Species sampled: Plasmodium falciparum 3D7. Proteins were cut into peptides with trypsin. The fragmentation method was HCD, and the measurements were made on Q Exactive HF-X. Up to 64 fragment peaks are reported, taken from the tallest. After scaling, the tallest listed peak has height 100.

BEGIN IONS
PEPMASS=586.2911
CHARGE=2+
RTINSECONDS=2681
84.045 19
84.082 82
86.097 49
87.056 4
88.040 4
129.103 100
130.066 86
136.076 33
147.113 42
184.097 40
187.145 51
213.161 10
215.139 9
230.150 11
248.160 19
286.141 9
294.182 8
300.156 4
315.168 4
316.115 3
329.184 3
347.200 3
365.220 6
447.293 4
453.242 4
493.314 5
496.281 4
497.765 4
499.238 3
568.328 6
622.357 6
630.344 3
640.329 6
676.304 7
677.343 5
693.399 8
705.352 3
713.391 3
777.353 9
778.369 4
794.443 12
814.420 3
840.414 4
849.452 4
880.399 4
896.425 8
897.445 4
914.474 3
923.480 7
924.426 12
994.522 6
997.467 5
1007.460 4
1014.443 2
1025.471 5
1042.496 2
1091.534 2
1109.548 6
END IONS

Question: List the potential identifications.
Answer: (+42.01)-SQFRDTFTK [99%]

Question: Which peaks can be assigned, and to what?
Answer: 129.10 [y1-H2O], 84.08 [K-NH3 immonium], 147.11 [y1], 248.16 [y2], 84.05 [Q-NH3 immonium], 924.43 [b7], 230.15 [y2-H2O], 777.35 [b6], 896.43 [a7], 676.30 [b5], 1025.47 [b8], 88.04 [D immonium], 897.45 [y7-NH3], 1007.46 [b8-H2O], 496.28 [y4], 914.47 [y7]

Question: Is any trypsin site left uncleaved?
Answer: Total missed: 1 (after R4).

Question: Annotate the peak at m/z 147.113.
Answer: At m/z 147.113 the ion is y1, which denotes the last residue (K), charge 1+.